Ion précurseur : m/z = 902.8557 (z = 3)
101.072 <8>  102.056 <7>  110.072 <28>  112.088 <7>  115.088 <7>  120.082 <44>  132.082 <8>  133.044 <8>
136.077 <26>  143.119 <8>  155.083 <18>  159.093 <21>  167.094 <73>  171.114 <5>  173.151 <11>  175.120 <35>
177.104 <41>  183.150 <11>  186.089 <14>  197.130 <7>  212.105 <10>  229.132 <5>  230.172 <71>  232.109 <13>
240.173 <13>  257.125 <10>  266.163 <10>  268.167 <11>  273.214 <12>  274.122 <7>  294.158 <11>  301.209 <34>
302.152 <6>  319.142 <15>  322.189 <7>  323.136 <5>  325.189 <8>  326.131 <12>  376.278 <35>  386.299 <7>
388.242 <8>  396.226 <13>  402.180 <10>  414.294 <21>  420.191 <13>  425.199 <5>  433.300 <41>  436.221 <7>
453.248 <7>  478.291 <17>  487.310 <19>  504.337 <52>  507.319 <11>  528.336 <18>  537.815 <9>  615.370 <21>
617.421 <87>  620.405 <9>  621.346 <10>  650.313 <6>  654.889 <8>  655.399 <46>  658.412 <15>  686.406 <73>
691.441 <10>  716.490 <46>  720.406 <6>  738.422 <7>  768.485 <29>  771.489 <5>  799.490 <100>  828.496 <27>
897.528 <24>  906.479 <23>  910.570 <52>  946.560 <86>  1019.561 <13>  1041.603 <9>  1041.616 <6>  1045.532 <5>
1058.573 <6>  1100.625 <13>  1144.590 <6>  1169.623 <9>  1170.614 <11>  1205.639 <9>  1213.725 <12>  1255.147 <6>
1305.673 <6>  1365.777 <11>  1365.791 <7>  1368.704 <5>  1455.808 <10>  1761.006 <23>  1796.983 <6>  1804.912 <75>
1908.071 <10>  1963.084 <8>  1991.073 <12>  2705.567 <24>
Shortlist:
#1 (tmt)-AINSAIFPGIQGGPLMH(cam)VIAGK(tmt) (confidence 90%)
Mods: a TMT 6/10/11-plex tag on the N-terminus, carbamidomethylation on H17 and a TMT 6/10/11-plex tag on K22; Bond coverage: 19 of 21; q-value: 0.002; Protein: Serine hydroxymethyltransferase (glyA, Q0K7W0); Residues: 249-270; Species: Cupriavidus necator; Neutral mass: 2705.545 Da; Stretches of unproven order: P8-G9, P14-L15
Explained peaks:
376.278	y1
433.300	y2
504.337	y3
617.421	y4
716.490	y5
910.570	y6
1041.603	y7
654.889	y10++
1365.791	y11
1761.006	y15
1908.071	y16
301.209	b1
414.294	b2
528.336	b3
615.370	b4
686.406	b5
799.490	b6
946.560	b7
1100.625	b9
1213.725	b10
1455.808	b13
1796.983	b16
1991.073	b17
487.310	y3-NH3
273.214	a1
386.299	a2
658.412	a5
1963.084	a17
143.119	int. GI-CO
155.083	int. PG
171.114	int. GI
186.089	int. QG
212.105	int. GGP
266.163	int. H(cam)V-CO
268.167	int. PGI
294.158	int. H(cam)V
302.152	int. FPG
325.189	int. GGPL
326.131	int. MH(cam)
396.226	int. PGIQ
425.199	int. MH(cam)V
453.248	int. PGIQG
101.072	Q immonium
110.072	H immonium
120.082	F immonium
230.172	intact tag

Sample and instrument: The sample was taken from Cupriavidus necator H16. Experimental condition: strain: H16; material: cells. The proteins underwent trypsin digestion. Recorded on Q Exactive. Where isotope peaks gave a fragment's charge, it was converted to its singly charged m/z.